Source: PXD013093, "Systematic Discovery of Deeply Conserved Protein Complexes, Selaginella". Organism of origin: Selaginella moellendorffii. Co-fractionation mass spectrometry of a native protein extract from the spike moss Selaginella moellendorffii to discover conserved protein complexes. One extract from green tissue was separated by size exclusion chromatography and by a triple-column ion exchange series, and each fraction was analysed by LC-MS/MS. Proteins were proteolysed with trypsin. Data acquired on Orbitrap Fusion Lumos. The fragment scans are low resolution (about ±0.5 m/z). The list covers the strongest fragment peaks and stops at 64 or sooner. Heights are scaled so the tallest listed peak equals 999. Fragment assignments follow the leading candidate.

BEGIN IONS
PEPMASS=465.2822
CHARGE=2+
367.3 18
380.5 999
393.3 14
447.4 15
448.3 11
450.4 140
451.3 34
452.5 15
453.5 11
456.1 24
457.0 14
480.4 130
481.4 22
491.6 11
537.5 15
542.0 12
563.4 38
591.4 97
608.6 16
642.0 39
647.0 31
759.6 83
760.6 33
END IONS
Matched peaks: 393.3 is y3, 450.4 is y4, 563.4 is y5, 759.6 is y7, 380.5 is y7++, 367.3 is b4, 480.4 is b5, 537.5 is b6, 591.4 is b7-NH3, 451.3 is y4 isotope, 481.4 is b5 isotope, 760.6 is y7 isotope
Candidates, best first:
#1 GLPVLGAFR, almost certain
Theoretical neutral mass: 928.5494 Da
Mass error: +0.4 ppm
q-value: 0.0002
Stretches of unproven order: G1-L2, P3-V4, A7-R9